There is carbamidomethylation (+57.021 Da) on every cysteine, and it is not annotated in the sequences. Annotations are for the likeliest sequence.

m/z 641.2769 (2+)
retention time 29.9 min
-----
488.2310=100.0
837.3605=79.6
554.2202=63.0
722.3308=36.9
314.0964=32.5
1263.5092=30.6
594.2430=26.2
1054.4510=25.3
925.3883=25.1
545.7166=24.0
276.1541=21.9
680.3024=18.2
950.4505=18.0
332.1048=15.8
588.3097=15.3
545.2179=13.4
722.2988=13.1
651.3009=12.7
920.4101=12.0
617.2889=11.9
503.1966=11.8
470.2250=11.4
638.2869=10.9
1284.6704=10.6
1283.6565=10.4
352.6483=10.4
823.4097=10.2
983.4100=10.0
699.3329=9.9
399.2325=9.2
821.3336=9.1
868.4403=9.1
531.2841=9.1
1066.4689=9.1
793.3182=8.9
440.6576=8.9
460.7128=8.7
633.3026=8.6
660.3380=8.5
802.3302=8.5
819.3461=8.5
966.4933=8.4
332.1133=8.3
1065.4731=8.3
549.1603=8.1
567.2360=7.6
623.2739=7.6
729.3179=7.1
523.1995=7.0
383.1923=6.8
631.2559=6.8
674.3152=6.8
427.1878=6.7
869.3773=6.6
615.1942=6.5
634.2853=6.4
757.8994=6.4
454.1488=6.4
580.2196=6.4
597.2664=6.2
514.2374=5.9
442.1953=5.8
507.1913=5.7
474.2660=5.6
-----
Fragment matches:
276.1541  y2
488.2310  y4
651.3009  y5
722.3308  y6
837.3605  y7
950.4505  y8
1065.4731  y9
332.1048  b3
631.2559  b6
470.2250  y4-H2O
819.3461  y7-H2O
314.0964  b3-H2O
427.1878  b4-H2O
1066.4689  y9 isotope
Candidate: DTDIDAYPDEK (prob. 99%)
Modifications: none; Molecular formula: C54H80N12O24; Precursor mass error: -1.2 ppm; Explained intensity: 39%; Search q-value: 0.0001; Precursor neutral mass: 1280.539 Da

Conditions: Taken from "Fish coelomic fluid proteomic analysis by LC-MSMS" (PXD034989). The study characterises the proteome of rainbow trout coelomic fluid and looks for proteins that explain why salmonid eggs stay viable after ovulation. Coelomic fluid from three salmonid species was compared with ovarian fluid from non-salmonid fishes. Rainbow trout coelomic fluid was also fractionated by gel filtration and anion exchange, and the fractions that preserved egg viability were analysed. The peptides come from proteins digested with trypsin. Acquired on timsTOF Pro.